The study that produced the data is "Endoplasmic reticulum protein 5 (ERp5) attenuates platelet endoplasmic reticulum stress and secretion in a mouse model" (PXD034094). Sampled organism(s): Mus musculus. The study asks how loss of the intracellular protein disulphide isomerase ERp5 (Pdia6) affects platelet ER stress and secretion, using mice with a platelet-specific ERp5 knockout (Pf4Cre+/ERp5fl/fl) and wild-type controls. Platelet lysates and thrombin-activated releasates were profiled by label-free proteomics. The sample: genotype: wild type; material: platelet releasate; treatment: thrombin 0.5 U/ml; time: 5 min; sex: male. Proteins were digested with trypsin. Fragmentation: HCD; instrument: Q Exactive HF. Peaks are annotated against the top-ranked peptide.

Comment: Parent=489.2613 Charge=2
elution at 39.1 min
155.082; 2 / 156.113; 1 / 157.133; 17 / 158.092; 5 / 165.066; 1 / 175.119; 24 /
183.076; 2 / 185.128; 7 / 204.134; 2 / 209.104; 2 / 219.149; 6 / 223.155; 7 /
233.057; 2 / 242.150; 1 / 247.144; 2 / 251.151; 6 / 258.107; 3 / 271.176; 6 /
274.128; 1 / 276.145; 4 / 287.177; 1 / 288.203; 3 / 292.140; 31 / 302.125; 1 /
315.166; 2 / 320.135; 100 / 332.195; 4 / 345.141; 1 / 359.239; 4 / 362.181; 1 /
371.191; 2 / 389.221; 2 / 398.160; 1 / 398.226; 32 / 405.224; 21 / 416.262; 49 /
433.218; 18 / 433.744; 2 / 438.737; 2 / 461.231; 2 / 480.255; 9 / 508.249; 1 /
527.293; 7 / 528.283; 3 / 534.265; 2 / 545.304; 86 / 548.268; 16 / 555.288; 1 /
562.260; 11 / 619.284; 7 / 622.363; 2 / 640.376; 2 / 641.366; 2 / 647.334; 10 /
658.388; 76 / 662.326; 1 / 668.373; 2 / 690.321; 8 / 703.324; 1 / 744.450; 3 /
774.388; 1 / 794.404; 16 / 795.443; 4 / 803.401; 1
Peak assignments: y1 +R at 175.12, y2 +L at 288.20, y3 +A at 359.24, y4 +G at 416.26, y5 +E at 545.30, y6 +L at 658.39, y7 +H at 795.44, y7^2 at 398.23, y8^2 +A at 433.74, b2 +[Gln->pyro-Glu]-QA at 183.08, b3 +H at 320.14, b4 +L at 433.22, b5 +E at 562.26, b6 +G at 619.28, b7 +A at 690.32, b8 +L at 803.40, y1-NH3 at 158.09, y2-NH3 at 271.18, y5-H2O at 527.29, y6-H2O at 640.38, y6-NH3 at 641.37, y7-H2O^2 at 389.22, b2-H2O at 165.07, b3-H2O at 302.13, a2 at 155.08, a3 at 292.14, a4 at 405.22, a5 at 534.27, a7 at 662.33, prec-H2O^2 at 480.26, AH internal at 209.10, HL-CO internal at 223.16, GAL internal at 242.15, HL internal at 251.15, EGA internal at 258.11, LEGA internal at 371.19
Shortlist:
  [Gln->pyro-Glu]-QAHLEGALR, probability 0.99
Mods: cyclisation to pyroglutamate on the N-terminus; Chemical formula: C42H68N14O13; Explained intensity: 83%; Bonds covered: 8 of 8; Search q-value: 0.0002; From protein: Multimerin-1 (Mmrn1, B2RPV6); Position in protein: 469-477; Organism: Mus musculus; Neutral mass: 976.508 Da
Further peaks fit a co-eluting peptide: ALFVSEQGK (2+, m/z 489.77): b2 at 185.13, y2 at 204.13, b3 at 332.20, y5 at 548.27, b6 at 647.33, y7 at 794.40